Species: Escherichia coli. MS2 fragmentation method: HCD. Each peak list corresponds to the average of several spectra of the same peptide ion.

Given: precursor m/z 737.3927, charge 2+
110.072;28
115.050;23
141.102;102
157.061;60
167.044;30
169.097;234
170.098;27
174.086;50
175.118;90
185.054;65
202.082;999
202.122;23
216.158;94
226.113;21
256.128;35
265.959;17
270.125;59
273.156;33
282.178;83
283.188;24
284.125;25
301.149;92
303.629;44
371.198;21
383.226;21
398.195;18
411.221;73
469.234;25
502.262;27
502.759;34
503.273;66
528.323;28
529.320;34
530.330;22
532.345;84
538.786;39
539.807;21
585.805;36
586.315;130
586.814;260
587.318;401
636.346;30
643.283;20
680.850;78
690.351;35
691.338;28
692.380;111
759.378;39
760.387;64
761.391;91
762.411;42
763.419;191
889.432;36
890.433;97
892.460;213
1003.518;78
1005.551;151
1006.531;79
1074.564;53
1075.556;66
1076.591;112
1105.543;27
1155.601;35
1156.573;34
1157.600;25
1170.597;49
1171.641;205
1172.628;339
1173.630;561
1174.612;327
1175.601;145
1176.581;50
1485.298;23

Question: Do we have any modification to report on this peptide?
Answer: Yes. Mods: carbamidomethylation on C9 and a SILAC label on K12.

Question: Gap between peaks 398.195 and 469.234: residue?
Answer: The residue mass of alanine (A) is 71.037, which matches the gap of 71.039.

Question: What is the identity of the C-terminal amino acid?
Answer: Arginine, R.

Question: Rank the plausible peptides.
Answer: SNVPALEAC[+57.0215]PQK[+4.0251]R 0.99

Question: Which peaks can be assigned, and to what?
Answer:
141.102: int. PA-CO
169.097: int. PA
170.098: int. PA isotope
174.086: a2+
175.118: y1+
185.054: b2-NH3+
202.082: b2+
226.113: int. PQ
273.156: a3+
282.178: int. PAL
284.125: b3-NH3+
301.149: b3+
398.195: b4+
411.221: int. PALE
469.234: b5+
503.273: y8++
532.345: y4+
538.786: y9++
587.318: y10++
692.380: y5+
763.419: y6+
892.460: y7+
1005.551: y8+
1076.591: y9+
1155.601: y10-H2O+
1173.630: y10+